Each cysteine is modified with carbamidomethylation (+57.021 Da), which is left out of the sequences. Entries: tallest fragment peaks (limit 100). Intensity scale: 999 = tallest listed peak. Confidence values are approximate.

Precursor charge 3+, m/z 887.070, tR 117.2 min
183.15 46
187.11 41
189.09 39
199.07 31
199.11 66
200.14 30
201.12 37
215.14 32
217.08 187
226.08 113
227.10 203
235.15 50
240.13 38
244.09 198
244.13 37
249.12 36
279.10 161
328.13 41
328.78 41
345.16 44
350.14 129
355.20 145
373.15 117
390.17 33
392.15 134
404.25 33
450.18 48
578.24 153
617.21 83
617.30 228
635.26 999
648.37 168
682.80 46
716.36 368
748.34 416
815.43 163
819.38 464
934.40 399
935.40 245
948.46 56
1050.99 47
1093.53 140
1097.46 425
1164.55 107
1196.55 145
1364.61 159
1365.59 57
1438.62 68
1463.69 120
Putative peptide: ENFEDLPEKFDVVYDAIGQCDR
Confidence: probable
Modified residues: only the fixed ones | Formula: C116H171N29O41S | Calculated monoisotopic mass: 2658.1908 Da | Share of listed intensity explained: 74% | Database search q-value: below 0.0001 | Measured neutral mass: 2658.188 Da | Stretches of unproven order: E1-N2, F3-D11, C20-R22
Fragment assignments:
ion	m/z
int. PE-CO	199.11
y3-NH3++	217.08
b2-H2O	226.08
int. PE	227.10
b2	244.09
int. YD	279.10
int. YDA	350.14
int. PEK	355.20
b3-H2O	373.15
int. FED	392.15
y3	450.18
y4	578.24
b5-H2O	617.21
y5	635.26
b11++	682.80
int. PEKFDV	716.36
y6	748.34
y7	819.38
y8	934.40
y9	1097.46
y10	1196.55
b11	1364.61
b12	1463.69

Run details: In terms of species, the sample is from Glycine max. Soybean seeds were inoculated with the rhizobacteria Rhizobium sp. SL42, Hydrogenophaga sp. SL48, or both, with or without Bradyrhizobium japonicum, and grown under optimal or 150 mM NaCl conditions. Leaf proteomes were compared between inoculated and control plants to study growth promotion and salt stress responses. Sample conditions: material: leaf; setting: growth chamber, vermiculite; time: 28 days after planting. Digest: trypsin. Acquired on Q Exactive HF.